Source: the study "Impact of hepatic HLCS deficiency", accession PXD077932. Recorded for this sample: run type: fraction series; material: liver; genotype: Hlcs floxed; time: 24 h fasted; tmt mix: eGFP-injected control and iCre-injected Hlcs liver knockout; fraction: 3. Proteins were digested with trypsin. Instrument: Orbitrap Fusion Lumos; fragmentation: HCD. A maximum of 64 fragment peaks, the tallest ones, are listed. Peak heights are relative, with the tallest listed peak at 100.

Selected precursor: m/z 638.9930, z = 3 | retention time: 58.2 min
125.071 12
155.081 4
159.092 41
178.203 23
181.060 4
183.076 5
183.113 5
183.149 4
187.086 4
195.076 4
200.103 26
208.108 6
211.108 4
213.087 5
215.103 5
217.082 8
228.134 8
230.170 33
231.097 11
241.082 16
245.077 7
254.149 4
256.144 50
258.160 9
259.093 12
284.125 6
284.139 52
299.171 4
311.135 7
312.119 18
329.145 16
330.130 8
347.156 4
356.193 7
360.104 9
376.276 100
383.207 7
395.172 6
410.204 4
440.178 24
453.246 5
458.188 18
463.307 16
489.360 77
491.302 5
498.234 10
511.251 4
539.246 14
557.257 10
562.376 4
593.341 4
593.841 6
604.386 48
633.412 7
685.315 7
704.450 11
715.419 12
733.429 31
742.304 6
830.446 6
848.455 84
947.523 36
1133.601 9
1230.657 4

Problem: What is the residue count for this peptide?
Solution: Peptide length = 14 residues.

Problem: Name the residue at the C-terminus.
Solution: Lysine [K].

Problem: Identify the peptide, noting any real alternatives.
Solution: EEAQVQPWVDEDLK(tmt) - 99%

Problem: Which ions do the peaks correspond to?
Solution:
mz,ion
376.276,y1+
848.455,y5+
489.360,y2+
284.139,int(PW)
256.144,int(PW-CO)
604.386,y3+
159.092,immonium W
947.523,y6+
230.170,intact tag
733.429,y4+
200.103,int(AQ)
440.178,b4-H2O+
458.188,b4+
312.119,b3-H2O+
241.082,b2-H2O+
329.145,int(EAQ)
539.246,b5-H2O+
259.093,b2+
715.419,y4-H2O+
231.097,a2+
557.257,b5+
498.234,int(PWVD)
360.104,int(DED)
1133.601,y7+
228.134,int(QV)
217.082,int(DE-CO)
330.130,b3+
311.135,int(EAQ-H2O)
245.077,int(DE)
383.207,int(PWV)
356.193,int(QVQ)
685.315,b6+
830.446,y5-H2O+
742.304,int(PWVDED)
453.246,int(QVQP)
215.103,int(VD)
1230.657,y8+
299.171,int(AQV)